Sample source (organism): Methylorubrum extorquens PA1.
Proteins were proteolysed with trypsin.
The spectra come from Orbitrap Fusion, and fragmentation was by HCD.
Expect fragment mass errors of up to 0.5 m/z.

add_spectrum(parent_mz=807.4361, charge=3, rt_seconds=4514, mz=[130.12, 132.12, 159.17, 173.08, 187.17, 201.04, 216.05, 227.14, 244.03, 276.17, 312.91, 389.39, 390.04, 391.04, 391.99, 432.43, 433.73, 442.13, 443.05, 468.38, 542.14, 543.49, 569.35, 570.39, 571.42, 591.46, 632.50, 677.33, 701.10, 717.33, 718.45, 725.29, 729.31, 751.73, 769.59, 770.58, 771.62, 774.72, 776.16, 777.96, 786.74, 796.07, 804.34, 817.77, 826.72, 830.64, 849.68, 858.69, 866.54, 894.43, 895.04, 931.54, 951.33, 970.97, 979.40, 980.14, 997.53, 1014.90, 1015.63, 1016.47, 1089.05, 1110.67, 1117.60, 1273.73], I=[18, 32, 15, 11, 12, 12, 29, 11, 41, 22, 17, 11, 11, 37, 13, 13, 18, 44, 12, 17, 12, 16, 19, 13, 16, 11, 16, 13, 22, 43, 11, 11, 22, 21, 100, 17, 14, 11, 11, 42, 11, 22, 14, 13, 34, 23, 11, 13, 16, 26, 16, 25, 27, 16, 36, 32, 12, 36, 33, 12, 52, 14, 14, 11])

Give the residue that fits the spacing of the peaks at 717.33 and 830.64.
The peaks are 113.31 apart, matching leucine or isoleucine (L/I) with residue mass 113.08.

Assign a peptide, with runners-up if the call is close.
TVAIRLDPPPEGGGETLFQPIGR
How sure: very high, 99%

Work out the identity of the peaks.
173.08,a2 or y3²⁺
201.04,b2
244.03,a3
433.73,b8²⁺
442.13,y4
443.05,y4 13C
717.33,y6
718.45,y6 13C
729.31,y14²⁺
769.59,b7
770.58,b7 13C
777.96,y15²⁺
796.07,b16²⁺
826.72,y16²⁺
830.64,y7
866.54,b8
931.54,y8
1110.67,y21²⁺
1117.60,y10

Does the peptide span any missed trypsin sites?
1, located after R5.

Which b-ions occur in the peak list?
b2, b7, b8 and b16.

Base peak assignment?
The ion at m/z 769.59 is b7, corresponding to the first 7 residues (TVAIRLD), charge 1+.